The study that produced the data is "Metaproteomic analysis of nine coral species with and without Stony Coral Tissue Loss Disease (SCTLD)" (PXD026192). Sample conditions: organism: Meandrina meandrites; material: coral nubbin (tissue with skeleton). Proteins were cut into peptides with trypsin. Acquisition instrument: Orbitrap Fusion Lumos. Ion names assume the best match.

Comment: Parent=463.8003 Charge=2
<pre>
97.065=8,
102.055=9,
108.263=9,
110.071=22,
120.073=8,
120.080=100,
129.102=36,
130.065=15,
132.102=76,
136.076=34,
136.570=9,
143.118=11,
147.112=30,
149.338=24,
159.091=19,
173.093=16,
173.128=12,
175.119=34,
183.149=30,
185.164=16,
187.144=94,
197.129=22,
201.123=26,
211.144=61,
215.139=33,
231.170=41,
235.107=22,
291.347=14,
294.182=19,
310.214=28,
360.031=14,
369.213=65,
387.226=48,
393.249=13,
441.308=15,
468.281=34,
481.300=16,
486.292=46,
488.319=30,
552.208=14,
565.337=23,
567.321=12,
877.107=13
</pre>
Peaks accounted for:
132.10	y1+ +I
231.17	y2+ +V
441.31	y4+ +PL
215.14	b2+ +TI
387.23	b4+ +TA
486.29	b5+ +V
197.13	b2-H2O+
369.21	b4-H2O+
468.28	b5-H2O+
565.34	b6-H2O+
187.14	a2+
173.09	int. TA
183.15	int. PL-CO
211.14	int. PL
310.21	int. VPL
Suggested sequence: TITAVPLVI - 0.98
Modifications: none; Molecular formula: C44H79N9O12; Monoisotopic mass: 925.5848 Da; Error: +1.3 ppm; Backbone bonds with an ion: 5 of 8; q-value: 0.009; Neutral mass: 925.586 Da; Order not fixed by the main ion series: T1-I2, T3-A4, P6-L7